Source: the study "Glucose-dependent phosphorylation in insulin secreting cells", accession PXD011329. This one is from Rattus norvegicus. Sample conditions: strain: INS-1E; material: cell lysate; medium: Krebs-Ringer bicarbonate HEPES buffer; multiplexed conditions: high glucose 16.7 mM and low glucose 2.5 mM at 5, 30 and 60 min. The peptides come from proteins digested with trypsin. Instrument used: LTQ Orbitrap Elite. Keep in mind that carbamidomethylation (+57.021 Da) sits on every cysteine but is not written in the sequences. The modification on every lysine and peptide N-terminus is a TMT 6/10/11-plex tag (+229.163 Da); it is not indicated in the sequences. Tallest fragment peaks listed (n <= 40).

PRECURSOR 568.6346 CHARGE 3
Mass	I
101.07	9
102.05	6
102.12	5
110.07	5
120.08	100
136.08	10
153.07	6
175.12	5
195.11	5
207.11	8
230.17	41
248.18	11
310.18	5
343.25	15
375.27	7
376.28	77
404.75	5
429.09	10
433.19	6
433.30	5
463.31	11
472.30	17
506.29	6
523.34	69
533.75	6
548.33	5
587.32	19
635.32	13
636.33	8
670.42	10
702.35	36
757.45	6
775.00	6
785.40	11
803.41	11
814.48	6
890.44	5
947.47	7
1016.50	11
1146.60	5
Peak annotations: 376.28 y(1) +K, 523.34 y(2) +F, 670.42 y(3) +F, 757.45 y(4) +S, 814.48 y(5) +G, 343.25 b(1) +L, 472.30 b(2) +E, 587.32 b(3) +D, 702.35 b(4) +D, 803.41 b(5) +T, 890.44 b(6) +S, 785.40 b(5)-H2O, 102.05 imm(E), 120.08 imm(F), 230.17 tag ion
ID: LEDDTSGSFFK
Match confidence: very high
Modifications: only the fixed ones
Elemental formula: C71[13C]8H120N14[15N]2O25
Theoretical neutral mass: 1702.8820 Da
Mass error: +0.0 ppm
Intensity explained: 70%
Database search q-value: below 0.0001
Protein match: Protein transport protein sec16 (Sec16a, A0A8I5ZTA3)
Position in protein: 568-578
Taxon: Rattus norvegicus
Observed mass: 1702.882 Da
Stretches of unproven order: none